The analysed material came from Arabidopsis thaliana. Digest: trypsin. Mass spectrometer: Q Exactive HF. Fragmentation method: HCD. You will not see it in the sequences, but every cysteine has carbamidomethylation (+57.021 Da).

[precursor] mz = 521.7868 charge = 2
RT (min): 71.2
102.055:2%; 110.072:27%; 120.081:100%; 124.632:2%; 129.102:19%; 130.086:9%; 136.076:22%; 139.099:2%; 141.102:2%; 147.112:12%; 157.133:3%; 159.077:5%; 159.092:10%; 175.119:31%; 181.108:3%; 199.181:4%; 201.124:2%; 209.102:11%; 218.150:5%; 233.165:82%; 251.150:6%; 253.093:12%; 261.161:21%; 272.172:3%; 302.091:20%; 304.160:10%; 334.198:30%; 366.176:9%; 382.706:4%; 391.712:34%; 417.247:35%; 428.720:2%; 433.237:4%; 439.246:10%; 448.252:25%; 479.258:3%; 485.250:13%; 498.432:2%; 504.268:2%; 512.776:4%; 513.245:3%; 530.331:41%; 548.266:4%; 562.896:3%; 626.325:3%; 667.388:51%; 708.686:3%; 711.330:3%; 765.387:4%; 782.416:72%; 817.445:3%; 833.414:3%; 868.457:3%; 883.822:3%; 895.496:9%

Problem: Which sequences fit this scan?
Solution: FLDHLLER
Confidence in the match: 99%

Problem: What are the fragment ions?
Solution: 102.055 (immonium E) | 110.072 (immonium H) | 120.081 (immonium F) | 175.119 (y(1)) | 233.165 (a(2)) | 251.150 (internal HL) | 253.093 (internal DH) | 261.161 (b(2)) | 304.160 (y(2)) | 334.198 (y(5)++) | 366.176 (internal LDH) | 382.706 (y(6)-H2O++) | 391.712 (y(6)++) | 417.247 (y(3)) | 439.246 (y(7)-H2O++) | 448.252 (y(7)++) | 479.258 (internal LDHL) | 485.250 (a(4)) | 512.776 (prec-H2O++) | 513.245 (b(4)) | 530.331 (y(4)) | 626.325 (b(5)) | 667.388 (y(5)) | 765.387 (y(6)-NH3) | 782.416 (y(6)) | 868.457 (b(7)) | 895.496 (y(7))

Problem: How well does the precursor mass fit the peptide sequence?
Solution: -1.6 ppm, based on a calculated m/z of 521.7876.

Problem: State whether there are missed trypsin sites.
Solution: None present.

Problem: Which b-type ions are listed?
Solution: b2, b4, b5 and b7.